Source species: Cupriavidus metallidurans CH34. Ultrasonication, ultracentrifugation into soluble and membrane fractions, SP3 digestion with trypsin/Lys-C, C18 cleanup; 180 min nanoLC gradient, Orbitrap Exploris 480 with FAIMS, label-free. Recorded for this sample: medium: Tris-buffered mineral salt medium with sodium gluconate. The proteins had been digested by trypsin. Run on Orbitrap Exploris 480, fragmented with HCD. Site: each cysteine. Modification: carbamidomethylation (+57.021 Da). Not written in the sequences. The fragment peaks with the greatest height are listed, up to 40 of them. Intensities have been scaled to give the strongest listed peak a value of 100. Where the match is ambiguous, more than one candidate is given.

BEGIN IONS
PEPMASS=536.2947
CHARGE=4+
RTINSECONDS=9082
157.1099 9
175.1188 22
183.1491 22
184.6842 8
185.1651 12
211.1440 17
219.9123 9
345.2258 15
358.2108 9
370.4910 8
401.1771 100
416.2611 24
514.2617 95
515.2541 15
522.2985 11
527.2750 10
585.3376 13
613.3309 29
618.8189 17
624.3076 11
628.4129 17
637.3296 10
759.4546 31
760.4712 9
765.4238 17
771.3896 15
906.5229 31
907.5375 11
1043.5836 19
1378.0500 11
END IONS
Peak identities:
175.1188 → y(1)
345.2258 → y(3)
416.2611 → y(4)
628.4129 → y(6)
759.4546 → y(7)
906.5229 → y(8)
1043.5836 → y(9)
522.2985 → y(9)^2
765.4238 → y(13)^2
401.1771 → b(3)
514.2617 → b(4)
613.3309 → b(5)
618.8189 → b(10)^2
157.1099 → y(1)-H2O
585.3376 → a(5)
183.1491 → internal-PL-CO
211.1440 → internal-PL
358.2108 → internal-PLF
ID: REDIVPLFEHFMLVAAVR (near certain)
Mods: none
Formula: C99H156N26O25S
Source protein: Response regulator of C4-dicarboxylate transportsystem (dctD, Q1LRW0)
Protein's organism: Cupriavidus metallidurans
Neutral mass: 2141.150 Da
Stretches of unproven order: R1-D3, P6-E9, L13-V14, A16-V17